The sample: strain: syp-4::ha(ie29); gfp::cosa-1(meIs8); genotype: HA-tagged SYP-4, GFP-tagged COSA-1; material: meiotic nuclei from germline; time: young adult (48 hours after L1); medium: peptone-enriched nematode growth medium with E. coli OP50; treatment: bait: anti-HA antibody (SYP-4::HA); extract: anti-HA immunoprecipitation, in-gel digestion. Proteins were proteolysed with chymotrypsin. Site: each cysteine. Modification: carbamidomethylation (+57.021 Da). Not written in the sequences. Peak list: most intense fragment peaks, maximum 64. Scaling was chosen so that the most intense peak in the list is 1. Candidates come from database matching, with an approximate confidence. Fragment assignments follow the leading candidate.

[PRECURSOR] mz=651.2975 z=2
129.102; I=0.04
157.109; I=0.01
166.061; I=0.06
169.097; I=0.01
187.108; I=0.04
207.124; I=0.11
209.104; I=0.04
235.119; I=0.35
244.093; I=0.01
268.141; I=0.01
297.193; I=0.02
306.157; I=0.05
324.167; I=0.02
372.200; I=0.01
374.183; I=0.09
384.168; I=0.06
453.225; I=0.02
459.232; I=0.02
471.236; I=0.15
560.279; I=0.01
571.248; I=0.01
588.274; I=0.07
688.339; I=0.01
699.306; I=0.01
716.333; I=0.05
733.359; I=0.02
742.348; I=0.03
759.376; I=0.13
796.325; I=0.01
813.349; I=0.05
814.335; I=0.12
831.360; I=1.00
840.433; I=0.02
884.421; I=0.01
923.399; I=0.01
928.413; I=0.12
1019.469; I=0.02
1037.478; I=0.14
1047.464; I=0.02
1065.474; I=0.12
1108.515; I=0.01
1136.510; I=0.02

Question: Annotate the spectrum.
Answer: y3+ 374.18; y4+ 471.24; b3+ 372.20; b4+ 459.23; b5+ 588.27; b6+ 716.33; b7+ 831.36; b8+ 928.41; b9+ 1065.47; b10+ 1136.51; y4-H2O+ 453.23; b2-NH3+ 268.14; b5-NH3+ 571.25; b6-NH3+ 699.31; b7-H2O+ 813.35; b7-NH3+ 814.34; b9-H2O+ 1047.46; a5+ 560.28; a6+ 688.34; a9+ 1037.48; a10+ 1108.52; int PH-CO 207.12; int HA 209.10; int PH 235.12; int QD 244.09; int PHA 306.16

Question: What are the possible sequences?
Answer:
1. RQSSEQDPHAF (almost certain, 99%)

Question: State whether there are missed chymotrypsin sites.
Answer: No.

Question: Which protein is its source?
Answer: Vitellogenin-6 (vit-6, P18948), residues 790 to 800.